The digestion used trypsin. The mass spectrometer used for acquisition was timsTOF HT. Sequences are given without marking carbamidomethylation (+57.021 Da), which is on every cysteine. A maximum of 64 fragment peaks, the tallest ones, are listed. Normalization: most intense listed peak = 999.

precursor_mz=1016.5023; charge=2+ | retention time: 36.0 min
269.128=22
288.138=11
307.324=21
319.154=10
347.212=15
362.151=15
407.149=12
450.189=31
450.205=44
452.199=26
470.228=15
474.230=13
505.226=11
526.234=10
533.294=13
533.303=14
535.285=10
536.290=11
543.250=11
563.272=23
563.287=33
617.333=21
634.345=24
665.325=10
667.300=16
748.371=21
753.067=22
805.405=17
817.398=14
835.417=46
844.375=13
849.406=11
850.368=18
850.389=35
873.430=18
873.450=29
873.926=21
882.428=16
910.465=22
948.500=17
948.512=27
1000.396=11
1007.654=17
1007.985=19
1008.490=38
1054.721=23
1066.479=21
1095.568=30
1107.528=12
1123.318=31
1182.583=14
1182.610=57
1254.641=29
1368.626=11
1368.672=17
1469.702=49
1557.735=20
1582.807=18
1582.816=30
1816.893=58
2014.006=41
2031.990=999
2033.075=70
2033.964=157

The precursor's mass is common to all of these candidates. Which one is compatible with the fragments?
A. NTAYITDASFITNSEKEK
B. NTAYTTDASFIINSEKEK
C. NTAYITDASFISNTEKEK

NTAYITDASFISNTEKEK, labeled C. Matched b and y ion counts: 13 for A, 5 for B and 15 for C.

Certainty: 99%
Fragment ions: y4 at 533.294, y5 at 634.345, y6 at 748.371, y7 at 835.417, y8 at 948.500, y9 at 1095.568, y10 at 1182.610, y12 at 1368.672, y13 at 1469.702, y14 at 1582.807, y15(2+) at 873.430, y16 at 1816.893, b4 at 450.205, b5 at 563.287, b8 at 850.389, y7-18 at 817.398, b3-18 at 269.128, b10-18 at 1066.479, a5 at 535.285, precursor-17(2+) at 1007.985, precursor at 2031.990, y15(2+) isotope at 873.926, precursor-17(2+) isotope at 1008.490